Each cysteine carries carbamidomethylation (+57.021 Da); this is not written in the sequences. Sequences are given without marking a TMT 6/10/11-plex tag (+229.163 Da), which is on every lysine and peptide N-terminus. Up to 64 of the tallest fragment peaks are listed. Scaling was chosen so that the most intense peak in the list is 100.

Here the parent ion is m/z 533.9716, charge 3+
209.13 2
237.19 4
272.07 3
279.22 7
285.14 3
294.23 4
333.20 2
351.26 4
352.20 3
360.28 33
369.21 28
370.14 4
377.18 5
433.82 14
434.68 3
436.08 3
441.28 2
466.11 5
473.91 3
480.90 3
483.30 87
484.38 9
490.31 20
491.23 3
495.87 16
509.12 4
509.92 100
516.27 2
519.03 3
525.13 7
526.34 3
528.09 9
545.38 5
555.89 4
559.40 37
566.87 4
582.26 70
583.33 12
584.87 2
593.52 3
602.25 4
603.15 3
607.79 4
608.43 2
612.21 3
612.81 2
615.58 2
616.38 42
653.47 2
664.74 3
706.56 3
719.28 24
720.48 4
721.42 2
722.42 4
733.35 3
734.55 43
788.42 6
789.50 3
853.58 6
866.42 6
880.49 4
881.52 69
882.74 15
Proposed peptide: FLPFFHVNPPR
ID confidence: 99%
Lower-ranked matches: none in contention
Theoretical neutral mass: 1598.8925 Da
Mass error: +0.3 ppm
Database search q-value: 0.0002
Protein: Lysophosphatidylcholine acyltransferase 2 (PAPYR_711, A0ABQ8UU98)
Position in protein: 18-28
Species: Paratrimastix pyriformis
Residues whose order the peaks leave open: P3-F4, P10-R11
Ion assignments: y2 = 272.07; y6 2+ = 360.28; y3 = 369.21; y3 M+1 = 370.14; b1 = 377.18; y7 2+ = 433.82; b5 2+ = 441.28; y4 = 483.30; y4 M+1 = 484.38; b2 = 490.31; b2 M+1 = 491.23; b6 2+ = 509.92; precursor-H2O 3+ = 528.09; y9 2+ = 555.89; a3 or b7 2+ = 559.40; y5 = 582.26; y5 M+1 = 583.33; b8 2+ = 616.38; y6 = 719.28; b4 = 734.55; y7 = 866.42; b5 = 881.52

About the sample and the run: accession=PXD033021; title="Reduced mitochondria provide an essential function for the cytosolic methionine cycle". The analysed material came from Paratrimastix pyriformis. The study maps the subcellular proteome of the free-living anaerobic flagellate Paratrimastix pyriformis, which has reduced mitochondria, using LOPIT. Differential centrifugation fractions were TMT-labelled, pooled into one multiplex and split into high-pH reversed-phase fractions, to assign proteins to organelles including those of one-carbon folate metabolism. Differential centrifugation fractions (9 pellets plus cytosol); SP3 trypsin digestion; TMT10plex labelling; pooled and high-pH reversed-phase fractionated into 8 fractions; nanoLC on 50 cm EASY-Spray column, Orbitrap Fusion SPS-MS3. Conditions of this sample: material: cells; tmt channels: differential centrifugation subcellular fractions (LOPIT). The peptides come from proteins digested with trypsin. Mass spectrometer Orbitrap Fusion, fragmentation CID. Low-resolution MS/MS; allow 0.5 m/z on fragment masses.